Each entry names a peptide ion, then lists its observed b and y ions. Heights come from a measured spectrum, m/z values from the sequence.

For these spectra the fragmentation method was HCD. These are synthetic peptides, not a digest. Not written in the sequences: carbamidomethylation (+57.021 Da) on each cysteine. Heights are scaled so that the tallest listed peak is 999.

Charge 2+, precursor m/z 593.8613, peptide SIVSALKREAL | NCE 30
132.10	440	y1
201.12	949	b2
203.14	70	y2
300.19	210	b3
365.23	40	y6++
387.22	60	b4
400.75	90	y7++
444.27	470	y8++
458.26	50	b5
488.28	170	y4
492.80	50	b9++
493.80	999	y9++
528.31	190	b10++
550.35	70	y10++
616.38	320	y5
729.46	280	y6
800.50	280	y7
887.53	919	y8
986.60	639	y9

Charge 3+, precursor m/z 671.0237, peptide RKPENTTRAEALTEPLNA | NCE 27
204.10	150	y2
414.23	140	y4
592.31	10	b10++
627.83	10	b11++
684.37	90	b12++
726.39	30	b6
734.90	80	b13++
799.42	999	b14++
847.94	20	b15++
904.49	380	b16++

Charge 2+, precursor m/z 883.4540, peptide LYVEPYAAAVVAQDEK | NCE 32
147.11	30	y1
276.16	70	y2
277.15	999	b2
376.22	230	b3
391.18	70	y3
505.27	60	b4
519.24	80	y4
590.28	280	y5
631.32	80	y12++
689.35	260	y6
788.41	150	y7
859.45	180	y8
930.49	170	y9
1001.53	150	y10
1164.59	60	y11
1261.64	440	y12
1390.68	60	y13
1489.75	40	y14
1490.75	30	b14

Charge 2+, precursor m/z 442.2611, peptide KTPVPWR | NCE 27
175.12	20	y1
230.15	140	b2
327.69	140	y5++
378.21	40	y6++
458.25	180	y3
557.32	20	y4
654.37	999	y5
755.42	170	y6

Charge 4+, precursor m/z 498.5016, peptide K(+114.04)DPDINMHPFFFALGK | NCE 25
147.11	60	y1
159.11	30	y3++
194.63	30	y4++
204.13	190	y2
228.12	30	b3++
268.17	40	y5++
285.63	60	b4++
317.22	180	y3
358.17	659	b2
388.26	280	y4
455.22	40	b3
463.76	210	y8++
474.58	30	y12+++
532.29	190	y9++
535.32	120	y5
545.28	869	y14+++
570.25	849	b4
597.81	150	y10++
654.83	999	y11++
682.39	100	y6
683.34	50	b5
711.37	749	y12++
728.84	230	b11++
768.89	330	y13++
802.37	90	b12++
817.41	180	y14++
926.51	529	y8
1063.57	50	y9

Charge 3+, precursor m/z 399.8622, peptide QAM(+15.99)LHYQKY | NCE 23
182.08	280	y1
200.10	20	b2
299.14	30	b5++
301.15	70	y4++
310.18	150	y2
369.68	380	y5++
380.68	20	b6++
426.22	999	y6++
438.23	80	y3
460.22	60	b4
499.74	999	y7++
508.75	370	b8++
535.26	519	y8++
601.30	310	y4
738.36	80	y5
760.34	50	b6
851.44	30	y6
888.40	20	b7

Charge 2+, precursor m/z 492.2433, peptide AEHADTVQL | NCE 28
132.10	410	y1
260.16	270	y2
313.13	50	b6++
338.15	130	b3
362.67	90	b7++
409.18	140	b4
426.70	50	b8++
524.21	200	b5
625.26	999	b6
724.33	809	b7
852.38	350	b8

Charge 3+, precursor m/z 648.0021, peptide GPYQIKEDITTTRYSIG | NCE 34
155.08	589	b2
189.12	130	y2
318.14	210	b3
439.22	30	y4
446.20	300	b4
466.23	170	b8++
559.29	200	b5
595.32	140	y5
674.34	60	b12++
687.38	30	b6
692.36	220	y12++
696.37	460	y6
748.90	50	y13++
752.39	70	b13++
797.42	849	y7
816.43	80	b7
833.93	30	b14++
877.44	280	b15++
894.46	70	y15++
898.46	999	y8
931.45	420	b8
1011.55	140	y9
1044.54	80	b9
1126.57	130	y10
1255.62	130	y11
1383.71	70	y12

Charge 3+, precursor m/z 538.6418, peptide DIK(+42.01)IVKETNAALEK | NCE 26
147.11	40	y1
229.12	90	b2
276.16	20	y2
389.24	20	y3
399.22	120	b3
460.28	40	y4
502.27	120	y9++
512.31	30	b4
531.31	40	y5
551.81	160	y10++
608.35	300	y11++
611.38	20	b5
645.36	50	y6
693.40	999	y12++
746.40	40	y7
868.51	20	b7
875.45	70	y8
1003.54	30	y9
1102.61	20	y10

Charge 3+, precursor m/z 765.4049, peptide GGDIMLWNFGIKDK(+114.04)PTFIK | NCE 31
115.05	60	b2
147.11	100	y1
230.08	450	b3
260.20	80	y2
343.16	220	b4
407.27	30	y3
474.20	190	b5
508.31	30	y4
545.82	50	y8++
587.29	60	b6
605.37	120	y5
630.87	60	y10++
704.40	130	y11++
761.42	340	y12++
847.50	130	y6
854.46	999	y13++
911.01	959	y14++
962.53	100	y7
976.53	999	y15++
1033.07	70	y16++
1090.63	160	y8
1203.71	30	y9
1260.73	90	y10
1407.80	40	y11

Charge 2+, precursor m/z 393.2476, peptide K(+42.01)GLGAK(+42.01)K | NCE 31
147.11	140	y1
228.13	529	b2
317.22	490	y2
341.22	260	b3
388.26	160	y3
398.24	50	b4
445.28	679	y4
469.28	170	b5
558.36	430	y5
615.38	999	y6
639.38	20	b6

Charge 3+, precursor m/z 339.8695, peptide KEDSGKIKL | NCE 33
132.10	999	y1
258.14	115	b2
260.20	768	y2
279.70	77	y5++
323.22	192	y6++
373.17	154	b3
373.28	231	y3
379.71	77	b7++
501.38	38	y4
517.23	115	b5
558.40	192	y5
645.32	77	b6
645.43	154	y6
758.40	231	b7
760.46	115	y7

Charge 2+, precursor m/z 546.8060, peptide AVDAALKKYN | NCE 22
133.06	216	y1
171.11	297	b2
286.14	297	b3
296.12	243	y2
357.18	189	b4
404.24	432	y7++
424.22	162	y3
428.21	189	b5
461.75	999	y8++
480.78	405	b9++
511.29	189	y9++
541.30	189	b6
552.31	324	y4
665.40	351	y5
736.44	324	y6
797.49	216	b8
807.47	135	y7
922.50	621	y8
960.55	162	b9

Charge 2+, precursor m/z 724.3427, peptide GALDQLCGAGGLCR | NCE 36
129.07	50	b2
175.12	120	y1
242.15	120	b3
335.15	70	y2
357.18	190	b4
448.23	30	y3
485.24	30	b5
505.26	70	y4
562.28	290	y5
598.32	20	b6
633.31	110	y6
690.34	549	y7
850.37	999	y8
963.45	460	y9
1091.51	150	y10
1206.54	180	y11